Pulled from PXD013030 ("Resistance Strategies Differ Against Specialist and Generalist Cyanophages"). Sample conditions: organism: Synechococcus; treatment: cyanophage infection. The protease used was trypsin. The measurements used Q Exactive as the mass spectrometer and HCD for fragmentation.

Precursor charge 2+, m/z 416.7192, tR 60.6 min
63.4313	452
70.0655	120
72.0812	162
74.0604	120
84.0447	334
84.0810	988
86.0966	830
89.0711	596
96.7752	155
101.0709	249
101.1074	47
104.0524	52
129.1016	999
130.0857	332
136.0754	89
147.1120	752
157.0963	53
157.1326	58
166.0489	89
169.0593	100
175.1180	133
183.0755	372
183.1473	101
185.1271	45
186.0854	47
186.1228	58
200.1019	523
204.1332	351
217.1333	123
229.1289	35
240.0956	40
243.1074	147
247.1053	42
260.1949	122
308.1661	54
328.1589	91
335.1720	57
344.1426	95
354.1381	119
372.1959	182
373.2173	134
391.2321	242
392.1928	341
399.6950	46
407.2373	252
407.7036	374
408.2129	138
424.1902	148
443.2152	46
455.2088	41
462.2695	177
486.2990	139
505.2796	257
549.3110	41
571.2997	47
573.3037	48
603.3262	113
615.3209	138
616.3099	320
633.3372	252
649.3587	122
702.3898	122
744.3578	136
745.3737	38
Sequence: AQQLGMGK (99%)
Mods: none
Chemical formula: C34H61N11O11S
Calculated monoisotopic mass: 831.4273 Da
Precursor mass error: -4.1 ppm
Share of listed intensity explained: 57%
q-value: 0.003
Neutral mass: 831.424 Da
Peaks accounted for: imm Q-17 at 84.0447 | imm K-17 at 84.0810 | imm L/I at 86.0966 | imm Q at 101.0709 | imm K at 101.1074 | imm M at 104.0524 | y1-18 at 129.1016 | y1-17 at 130.0857 | y1 at 147.1120 | b2-17 at 183.0755 | y2-18 at 186.1228 | b2 at 200.1019 | y2 at 204.1332 | b3 at 328.1589 | y3 at 335.1720 | y4 at 392.1928 | p-17^2 at 408.2129 | y5 at 505.2796 | y6-17 at 616.3099 | y6 at 633.3372 | y7-17 at 744.3578